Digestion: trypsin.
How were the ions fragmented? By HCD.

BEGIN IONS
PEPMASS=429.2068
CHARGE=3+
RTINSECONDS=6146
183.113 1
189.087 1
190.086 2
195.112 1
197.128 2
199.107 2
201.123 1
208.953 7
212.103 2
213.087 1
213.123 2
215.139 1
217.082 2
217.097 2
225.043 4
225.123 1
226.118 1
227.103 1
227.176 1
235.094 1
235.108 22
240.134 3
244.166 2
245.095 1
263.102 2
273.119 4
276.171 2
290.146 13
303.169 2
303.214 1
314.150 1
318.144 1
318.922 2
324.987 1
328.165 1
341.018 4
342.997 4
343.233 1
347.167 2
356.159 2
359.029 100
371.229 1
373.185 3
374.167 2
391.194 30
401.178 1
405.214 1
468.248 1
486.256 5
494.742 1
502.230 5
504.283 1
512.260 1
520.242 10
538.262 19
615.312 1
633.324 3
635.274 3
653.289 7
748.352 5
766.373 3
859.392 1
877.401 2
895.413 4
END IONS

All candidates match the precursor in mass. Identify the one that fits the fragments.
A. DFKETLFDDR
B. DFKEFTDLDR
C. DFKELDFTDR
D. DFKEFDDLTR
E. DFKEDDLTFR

Candidate C. Tally of matched b and y ions: 7 for A, 7 for B, 11 for C, 8 for D and 7 for E.

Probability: 0.99
Peaks accounted for: 189.087 is TD-28 internal; 217.082 is TD internal; 235.108 is a2; 245.095 is b2-18; 263.102 is b2; 273.119 is y2-17; 276.171 is FK internal; 290.146 is y2; 318.144 is y5-18^2+; 371.229 is KEL internal; 373.185 is b3-18; 374.167 is b3-17; 391.194 is b3; 405.214 is FKE internal; 486.256 is KELD internal; 502.230 is b4-18; 512.260 is y8^2+; 520.242 is b4; 538.262 is y4; 615.312 is b5-18; 633.324 is b5; 635.274 is y5-18; 653.289 is y5; 748.352 is b6; 766.373 is y6; 877.401 is b7-18; 895.413 is b7